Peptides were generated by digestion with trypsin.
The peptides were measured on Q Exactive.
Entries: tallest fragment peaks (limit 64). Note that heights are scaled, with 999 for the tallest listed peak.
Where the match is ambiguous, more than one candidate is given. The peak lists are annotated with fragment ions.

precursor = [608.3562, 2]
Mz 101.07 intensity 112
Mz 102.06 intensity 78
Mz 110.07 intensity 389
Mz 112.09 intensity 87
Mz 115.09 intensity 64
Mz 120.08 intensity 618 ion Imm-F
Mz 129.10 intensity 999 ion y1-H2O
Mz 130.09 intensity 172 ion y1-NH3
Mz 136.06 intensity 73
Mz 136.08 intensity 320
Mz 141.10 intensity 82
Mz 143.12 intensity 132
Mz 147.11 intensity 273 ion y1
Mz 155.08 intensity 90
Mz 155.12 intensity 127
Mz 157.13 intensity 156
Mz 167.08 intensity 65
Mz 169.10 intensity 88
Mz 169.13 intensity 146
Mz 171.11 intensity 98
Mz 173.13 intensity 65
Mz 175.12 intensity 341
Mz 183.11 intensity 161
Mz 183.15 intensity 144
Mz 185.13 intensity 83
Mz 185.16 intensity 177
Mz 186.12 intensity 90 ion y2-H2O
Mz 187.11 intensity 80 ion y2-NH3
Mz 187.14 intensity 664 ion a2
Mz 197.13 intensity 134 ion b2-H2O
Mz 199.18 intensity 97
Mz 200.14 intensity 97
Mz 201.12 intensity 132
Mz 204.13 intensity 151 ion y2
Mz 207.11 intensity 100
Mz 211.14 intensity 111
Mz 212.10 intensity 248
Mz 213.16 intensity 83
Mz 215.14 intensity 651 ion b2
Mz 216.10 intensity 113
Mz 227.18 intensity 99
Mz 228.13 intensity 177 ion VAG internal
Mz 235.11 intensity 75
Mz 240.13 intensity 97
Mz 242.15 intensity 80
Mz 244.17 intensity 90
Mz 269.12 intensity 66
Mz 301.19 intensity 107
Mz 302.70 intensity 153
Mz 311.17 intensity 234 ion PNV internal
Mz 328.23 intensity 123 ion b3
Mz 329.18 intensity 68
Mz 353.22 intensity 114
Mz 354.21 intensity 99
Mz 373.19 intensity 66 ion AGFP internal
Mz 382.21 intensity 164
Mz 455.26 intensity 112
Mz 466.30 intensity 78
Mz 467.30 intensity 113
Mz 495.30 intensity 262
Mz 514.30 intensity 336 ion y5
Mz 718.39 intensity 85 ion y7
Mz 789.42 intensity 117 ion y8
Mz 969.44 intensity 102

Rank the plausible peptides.
TLLVAGFPNVGK - near certain

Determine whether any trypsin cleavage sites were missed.
Count: 0.

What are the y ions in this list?
y1, y2, y5, y7 and y8.

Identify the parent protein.
Nucleolar GTP-binding protein 1 (NCU05289, Q7S908), residues 167 to 178.

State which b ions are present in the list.
b2 and b3.